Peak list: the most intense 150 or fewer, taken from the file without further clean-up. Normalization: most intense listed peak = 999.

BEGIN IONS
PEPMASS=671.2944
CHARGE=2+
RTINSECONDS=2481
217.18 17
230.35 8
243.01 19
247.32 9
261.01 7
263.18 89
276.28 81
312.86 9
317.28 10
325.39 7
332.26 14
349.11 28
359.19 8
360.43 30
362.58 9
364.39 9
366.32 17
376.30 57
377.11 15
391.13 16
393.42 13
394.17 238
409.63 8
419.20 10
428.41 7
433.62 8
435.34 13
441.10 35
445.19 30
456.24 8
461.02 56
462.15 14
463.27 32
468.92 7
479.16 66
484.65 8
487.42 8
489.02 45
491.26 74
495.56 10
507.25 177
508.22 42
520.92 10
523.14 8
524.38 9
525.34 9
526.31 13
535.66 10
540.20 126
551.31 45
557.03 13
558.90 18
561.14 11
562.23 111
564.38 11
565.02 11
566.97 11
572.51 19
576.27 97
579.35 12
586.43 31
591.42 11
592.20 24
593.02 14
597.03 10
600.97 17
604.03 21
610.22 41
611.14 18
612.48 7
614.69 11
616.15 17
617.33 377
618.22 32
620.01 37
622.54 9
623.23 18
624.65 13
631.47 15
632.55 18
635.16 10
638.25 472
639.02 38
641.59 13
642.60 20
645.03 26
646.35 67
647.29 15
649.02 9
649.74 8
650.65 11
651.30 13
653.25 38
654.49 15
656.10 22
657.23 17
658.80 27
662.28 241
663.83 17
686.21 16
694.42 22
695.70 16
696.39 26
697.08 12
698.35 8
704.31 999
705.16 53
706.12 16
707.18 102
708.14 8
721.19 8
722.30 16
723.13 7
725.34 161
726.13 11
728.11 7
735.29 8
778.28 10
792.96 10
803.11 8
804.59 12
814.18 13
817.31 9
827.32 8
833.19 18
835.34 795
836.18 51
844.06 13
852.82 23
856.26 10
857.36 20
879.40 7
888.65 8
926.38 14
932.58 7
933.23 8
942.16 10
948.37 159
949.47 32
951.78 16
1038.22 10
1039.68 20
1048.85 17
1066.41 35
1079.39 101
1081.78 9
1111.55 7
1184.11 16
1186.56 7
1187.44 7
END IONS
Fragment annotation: [(276.28, "y2 +TR"), (617.33, "y5 +PED"), (704.31, "y6 +S"), (835.34, "y7 +M"), (948.37, "y8 +L"), (1079.39, "y9 +M"), (540.20, "y9++"), (263.18, "b2 +FD"), (394.17, "b3 +M"), (507.25, "b4 +L"), (638.25, "b5 +M"), (725.34, "b6 +S"), (1066.41, "b9 +PED"), (376.30, "b3-H2O"), (707.18, "b6-H2O"), (479.16, "a4"), (662.28, "prec-H2O++"), (377.11, "b3-H2O M+1"), (508.22, "b4 M+1"), (618.22, "y5 M+1"), (705.16, "y6 M+1"), (708.14, "b6-H2O M+1"), (836.18, "y7 M+1"), (949.47, "y8 M+1")]
Peptide: FDMLMSPEDTR
Certainty: 99%
Also possible: none found
Precursor mass error: +0.1 ppm | Explained intensity: 67% | Cleavages seen: 6 of 10 | Residues whose order the peaks leave open: F1-D2, P7-D9, T10-R11

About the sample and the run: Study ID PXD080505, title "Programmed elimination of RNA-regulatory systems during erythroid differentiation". Organisms in this study: Homo sapiens and Mus musculus. Recorded for this sample: material: sorted blood reticulocytes; method: TMT multiplexed, SPS-MS3 with FAIMS; fraction: BPRP fraction 06. Cleaved with trypsin. Peptides were fragmented with CID. Fragment masses are of low resolution, good to about 0.5 m/z.